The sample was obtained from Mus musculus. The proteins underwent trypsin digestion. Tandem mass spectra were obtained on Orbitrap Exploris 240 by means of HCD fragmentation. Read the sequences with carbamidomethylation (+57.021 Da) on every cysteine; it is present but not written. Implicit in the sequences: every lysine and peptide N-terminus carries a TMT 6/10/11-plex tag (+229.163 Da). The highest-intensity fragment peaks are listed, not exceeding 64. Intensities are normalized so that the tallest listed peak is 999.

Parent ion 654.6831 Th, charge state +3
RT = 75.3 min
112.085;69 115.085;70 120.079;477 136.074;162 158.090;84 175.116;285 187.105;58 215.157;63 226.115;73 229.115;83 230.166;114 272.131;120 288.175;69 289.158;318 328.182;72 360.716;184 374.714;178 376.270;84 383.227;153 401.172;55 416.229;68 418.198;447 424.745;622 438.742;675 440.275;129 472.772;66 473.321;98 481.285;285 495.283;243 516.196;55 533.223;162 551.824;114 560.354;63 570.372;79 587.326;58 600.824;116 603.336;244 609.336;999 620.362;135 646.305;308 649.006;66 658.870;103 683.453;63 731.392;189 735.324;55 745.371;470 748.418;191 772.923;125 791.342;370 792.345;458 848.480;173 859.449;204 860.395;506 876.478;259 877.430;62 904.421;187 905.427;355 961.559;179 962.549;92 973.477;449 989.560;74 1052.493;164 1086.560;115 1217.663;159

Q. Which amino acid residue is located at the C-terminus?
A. Arginine (R).

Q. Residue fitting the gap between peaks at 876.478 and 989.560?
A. The match is leucine or isoleucine (L/I): gap 113.082, residue mass 113.084.

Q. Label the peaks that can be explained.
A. 175.12 y1 | 289.16 y2 | 418.20 y3 | 533.22 y4 | 646.31 y5 | 745.37 y6 | 860.40 y7 | 973.48 y8 | 1086.56 y9 | 620.36 b3 | 748.42 b4 | 374.71 b4 2+ | 876.48 b5 | 438.74 b5 2+ | 989.56 b6 | 495.28 b6 2+ | 551.82 b7 2+ | 1217.66 b8 | 609.34 b8 2+ | 658.87 b9 2+ | 772.92 b11 2+ | 158.09 y1-NH3 | 272.13 y2-NH3 | 401.17 y3-NH3 | 516.20 y4-NH3 | 440.28 b2-NH3 | 603.34 b3-NH3 | 731.39 b4-NH3 | 859.45 b5-NH3 | 600.82 b8-NH3 2+ | 848.48 a5 | 961.56 a6 | 649.01 precursor-NH3 3+ | 229.12 internal-LD | 328.18 internal-LDV | 112.09 immonium R-NH3 | 136.07 immonium Y | 230.17 intact tag

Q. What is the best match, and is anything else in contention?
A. RAYQQILDVLDENR (99%)